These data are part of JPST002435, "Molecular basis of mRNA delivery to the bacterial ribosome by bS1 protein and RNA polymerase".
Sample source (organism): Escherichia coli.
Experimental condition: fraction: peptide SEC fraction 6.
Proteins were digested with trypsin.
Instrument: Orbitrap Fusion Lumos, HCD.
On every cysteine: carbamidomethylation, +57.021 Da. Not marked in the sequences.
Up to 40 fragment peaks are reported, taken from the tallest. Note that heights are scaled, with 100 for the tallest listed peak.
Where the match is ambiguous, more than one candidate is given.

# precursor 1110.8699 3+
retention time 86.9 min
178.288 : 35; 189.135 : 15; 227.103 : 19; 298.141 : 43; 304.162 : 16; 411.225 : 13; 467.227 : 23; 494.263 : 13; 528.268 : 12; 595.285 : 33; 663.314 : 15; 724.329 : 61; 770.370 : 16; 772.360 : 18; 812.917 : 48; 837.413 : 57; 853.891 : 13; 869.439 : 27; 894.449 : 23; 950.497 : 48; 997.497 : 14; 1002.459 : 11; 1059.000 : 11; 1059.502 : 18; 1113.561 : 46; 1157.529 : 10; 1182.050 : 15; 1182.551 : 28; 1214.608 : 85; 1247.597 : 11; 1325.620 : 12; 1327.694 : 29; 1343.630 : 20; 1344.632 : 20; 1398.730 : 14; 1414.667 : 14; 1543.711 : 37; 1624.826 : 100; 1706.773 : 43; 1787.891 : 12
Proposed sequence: IEDGINQVQCSVAEYPEAITYLLEQYDR(me)
Assignment confidence: 0.65
Next best: IEDGINQVQCSVAEYPEAITYLLEQYD(me)R, probability 0.25
Protein: RNA polymerase sigma factor RpoD (rpoD, P00579)
What each peak is (first sequence): 1624.826 = y13, 1214.608 = y9, 724.329 = y5, 837.413 = y6, 812.917 = y13++, 950.497 = y7, 1113.561 = y8, 298.141 = int(PEA), 1706.773 = b15, 1543.711 = b14, 595.285 = y4, 1327.694 = y10, 869.439 = b8, 894.449 = y14++, 467.227 = y3, 1344.632 = b12 M+1, 1343.630 = b12, 227.103 = int(PE), 304.162 = y2, 770.370 = b7, 189.135 = y1, 1414.667 = b13, 997.497 = b9, 1398.730 = y11, 411.225 = int(PEAI), 1787.891 = y14, 1325.620 = b12-H2O, 528.268 = b5, 1157.529 = b10